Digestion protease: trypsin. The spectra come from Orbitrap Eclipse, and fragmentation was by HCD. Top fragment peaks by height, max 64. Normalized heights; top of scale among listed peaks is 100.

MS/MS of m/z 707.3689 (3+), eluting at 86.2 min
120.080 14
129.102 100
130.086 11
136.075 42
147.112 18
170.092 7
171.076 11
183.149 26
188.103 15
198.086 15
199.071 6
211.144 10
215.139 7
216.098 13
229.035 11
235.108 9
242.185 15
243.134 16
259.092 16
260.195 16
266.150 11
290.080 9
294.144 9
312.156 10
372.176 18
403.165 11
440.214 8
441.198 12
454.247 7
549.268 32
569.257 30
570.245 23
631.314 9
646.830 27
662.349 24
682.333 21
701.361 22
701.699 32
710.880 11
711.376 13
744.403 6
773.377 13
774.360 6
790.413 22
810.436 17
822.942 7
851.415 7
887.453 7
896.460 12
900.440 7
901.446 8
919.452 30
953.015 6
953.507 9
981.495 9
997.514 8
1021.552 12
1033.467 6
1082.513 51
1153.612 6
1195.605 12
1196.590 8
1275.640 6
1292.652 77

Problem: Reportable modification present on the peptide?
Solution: Yes. To report: carbamidomethylation on C14.

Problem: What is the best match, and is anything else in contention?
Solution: QSLEELKPIYEQIC(cam)EIK
Posterior probability: 99%

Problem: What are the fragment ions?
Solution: 147.112: y1; 260.195: y2; 549.268: y4; 662.349: y5; 790.413: y6; 919.452: y7; 1082.513: y8; 1195.605: y9; 1292.652: y10; 646.830: y10++; 710.880: y11++; 896.460: y14++; 953.015: y15++; 216.098: b2; 129.102: y1-H2O; 130.086: y1-NH3; 242.185: y2-H2O; 773.377: y6-NH3; 901.446: y7-H2O; 1275.640: y10-NH3; 822.942: y13-H2O++; 887.453: y14-H2O++; 198.086: b2-H2O; 199.071: b2-NH3; 312.156: b3-NH3; 440.214: b4-H2O; 441.198: b4-NH3; 569.257: b5-H2O; 570.245: b5-NH3; 682.333: b6-H2O; 810.436: b7-H2O; 454.247: b8-H2O++; 1021.552: b9-NH3; 188.103: a2; 701.361: p-H2O+++; 701.699: p-NH3+++; 183.149: PI-CO internal; 211.144: PI internal; 215.139: LE-CO internal; 243.134: LE internal; 259.092: EE internal; 290.080: C(cam)E internal; 372.176: LEE internal; 403.165: IC(cam)E internal; 136.075: imm Y; 711.376: y11++ 13C

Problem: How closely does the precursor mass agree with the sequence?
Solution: The mass error is -1.1 ppm, as the calculated m/z is 707.3696.